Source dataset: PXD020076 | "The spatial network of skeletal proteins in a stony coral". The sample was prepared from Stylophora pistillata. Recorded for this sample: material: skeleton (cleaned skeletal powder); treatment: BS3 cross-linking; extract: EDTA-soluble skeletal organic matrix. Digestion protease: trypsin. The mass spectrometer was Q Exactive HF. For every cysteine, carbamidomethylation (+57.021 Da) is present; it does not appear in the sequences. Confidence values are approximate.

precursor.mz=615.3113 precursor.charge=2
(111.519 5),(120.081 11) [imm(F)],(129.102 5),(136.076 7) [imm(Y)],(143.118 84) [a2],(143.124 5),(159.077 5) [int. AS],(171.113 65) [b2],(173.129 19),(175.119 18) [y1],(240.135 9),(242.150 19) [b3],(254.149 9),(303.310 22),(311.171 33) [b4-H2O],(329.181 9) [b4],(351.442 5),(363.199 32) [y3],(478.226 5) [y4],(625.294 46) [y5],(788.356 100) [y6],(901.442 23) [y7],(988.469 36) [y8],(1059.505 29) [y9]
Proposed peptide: GLASIYFN[Deamidated]TSR
Confidence: 0.99
PTMs: deamidation on N8
Molecular formula: C55H84N14O18
Theoretical neutral mass: 1228.6088 Da
Error: -0.6 ppm
Intensity explained: 87%
Bonds covered: 8 of 10
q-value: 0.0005
Protein match: Polycystic kidney disease protein 1-like 1 (PKD1L1, A0A2B4SPA5)
Residues: 1099-1109
Protein's organism: Stylophora pistillata
Neutral mass: 1228.608 Da